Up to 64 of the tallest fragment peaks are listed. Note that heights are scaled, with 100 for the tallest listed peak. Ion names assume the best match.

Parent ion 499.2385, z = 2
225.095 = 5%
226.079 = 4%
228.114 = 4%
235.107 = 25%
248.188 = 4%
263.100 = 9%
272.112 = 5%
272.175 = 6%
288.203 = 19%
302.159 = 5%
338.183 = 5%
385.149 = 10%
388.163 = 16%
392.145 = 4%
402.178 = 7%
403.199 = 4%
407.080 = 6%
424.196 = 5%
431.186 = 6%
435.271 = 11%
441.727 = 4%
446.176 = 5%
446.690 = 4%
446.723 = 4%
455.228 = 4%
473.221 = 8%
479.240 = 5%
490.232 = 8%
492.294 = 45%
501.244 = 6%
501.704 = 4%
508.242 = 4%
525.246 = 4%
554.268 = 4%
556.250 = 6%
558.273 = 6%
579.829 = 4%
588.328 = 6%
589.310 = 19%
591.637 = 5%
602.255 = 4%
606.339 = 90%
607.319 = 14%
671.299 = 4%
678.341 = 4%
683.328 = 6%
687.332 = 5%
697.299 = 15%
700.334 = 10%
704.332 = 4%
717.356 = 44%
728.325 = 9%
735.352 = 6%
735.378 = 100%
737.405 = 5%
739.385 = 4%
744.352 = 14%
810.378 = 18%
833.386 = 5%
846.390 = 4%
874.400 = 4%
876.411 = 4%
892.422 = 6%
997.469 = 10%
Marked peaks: a2 (235.107); b2 (263.100); y2 (288.203); b3 (392.145); y3 (435.271); y7 2+ (441.727); p-H2O 2+ (490.232); y4 (492.294); y5-NH3 (589.310); y5 (606.339); y6 (735.378); p (997.469)
Putative peptide: DFENGFIR [0.99]
Modifications: none
Molecular formula: C45H64N12O14
Bonds covered: 6 of 7
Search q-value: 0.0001
Protein: TonB-dependent receptor SucA (CCNA_01194, A0A0H3C7C3)
Residues: 239-246
Taxon: Caulobacter vibrioides
Precursor neutral mass: 996.462 Da

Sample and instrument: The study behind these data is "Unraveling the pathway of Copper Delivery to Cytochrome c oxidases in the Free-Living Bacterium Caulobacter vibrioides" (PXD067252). The sample material stems from Caulobacter vibrioides NA1000. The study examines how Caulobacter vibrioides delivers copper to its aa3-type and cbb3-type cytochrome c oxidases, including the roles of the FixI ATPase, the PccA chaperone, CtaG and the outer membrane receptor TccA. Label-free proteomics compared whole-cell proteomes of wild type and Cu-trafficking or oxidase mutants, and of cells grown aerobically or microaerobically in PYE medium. Digested with trypsin. The mass spectrometer was timsTOF Pro.